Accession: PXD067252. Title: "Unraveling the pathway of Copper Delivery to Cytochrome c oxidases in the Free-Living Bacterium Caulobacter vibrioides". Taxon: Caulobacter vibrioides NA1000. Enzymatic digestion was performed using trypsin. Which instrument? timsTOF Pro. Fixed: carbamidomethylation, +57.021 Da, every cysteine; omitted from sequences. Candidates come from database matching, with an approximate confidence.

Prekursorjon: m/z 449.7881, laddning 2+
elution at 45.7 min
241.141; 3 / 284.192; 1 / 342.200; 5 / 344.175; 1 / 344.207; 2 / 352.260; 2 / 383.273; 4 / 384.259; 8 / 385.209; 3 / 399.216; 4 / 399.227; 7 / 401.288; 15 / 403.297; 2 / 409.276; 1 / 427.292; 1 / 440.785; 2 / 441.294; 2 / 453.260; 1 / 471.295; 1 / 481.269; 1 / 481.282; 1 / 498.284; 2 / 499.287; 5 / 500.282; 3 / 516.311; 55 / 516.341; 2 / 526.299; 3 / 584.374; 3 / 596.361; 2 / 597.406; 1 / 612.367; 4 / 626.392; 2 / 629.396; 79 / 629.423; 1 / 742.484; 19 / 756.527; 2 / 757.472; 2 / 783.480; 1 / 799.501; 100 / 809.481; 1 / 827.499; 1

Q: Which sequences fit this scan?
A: VGILDLLR
Confidence: 99%
Other contenders: none in contention

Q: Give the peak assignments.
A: 401.288 [y_3+ +LLR] | 516.311 [y_4+ +D] | 629.396 [y_5+ +L] | 742.484 [y_6+ +I] | 799.501 [y_7+ +G] | 383.273 [b_4+] | 498.284 [b_5+ +D] | 384.259 [y_3-NH3+] | 499.287 [y_4-NH3+] | 612.367 [y_5-NH3+] | 440.785 [p-H2O++] | 342.200 [internal ILD]

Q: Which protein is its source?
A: DctA-YdbH superfamily protein (CCNA_03665, A0A0H3CCS4), residues 1020 to 1027.

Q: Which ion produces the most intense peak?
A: The annotation at m/z 799.501 is y_7+, which stands for the last 7 residues (GILDLLR), charge 1+.